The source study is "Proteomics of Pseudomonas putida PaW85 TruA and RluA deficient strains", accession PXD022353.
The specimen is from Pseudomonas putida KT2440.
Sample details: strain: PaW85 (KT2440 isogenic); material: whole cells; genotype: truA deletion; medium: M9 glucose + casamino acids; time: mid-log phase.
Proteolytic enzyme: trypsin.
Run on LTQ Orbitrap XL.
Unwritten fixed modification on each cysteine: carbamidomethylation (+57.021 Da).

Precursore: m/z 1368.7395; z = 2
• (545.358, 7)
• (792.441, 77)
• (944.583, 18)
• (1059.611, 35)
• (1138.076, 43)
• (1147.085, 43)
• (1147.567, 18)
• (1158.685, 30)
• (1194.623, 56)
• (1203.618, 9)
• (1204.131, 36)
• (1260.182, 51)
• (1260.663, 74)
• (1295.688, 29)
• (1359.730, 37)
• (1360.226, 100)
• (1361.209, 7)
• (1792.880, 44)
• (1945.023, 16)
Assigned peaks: 545.358 -> y5, 792.441 -> b7, 944.583 -> y9, 1059.611 -> b10, 1138.076 -> b22-18^2+, 1147.085 -> b22^2+, 1158.685 -> b11, 1194.623 -> b23-18^2+, 1203.618 -> b23^2+, 1260.182 -> b24^2+, 1295.688 -> b25^2+, 1359.730 -> prec-18^2+, 1360.226 -> prec-17^2+, 1792.880 -> b17, 1945.023 -> y19
Suggested sequence: LRHSANIPAVVYGGNQDAQSLTILAK
Match confidence: very likely
Other candidates: n/a
Monoisotopic mass: 2735.4719 Da; Matched intensity: 81%; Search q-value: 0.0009; From protein: Large ribosomal subunit protein bL25 (rplY, Q88PX7); Species: Pseudomonas putida; Order taken from the database: L1-I7, P8-V10, Y12-D17, A18-L21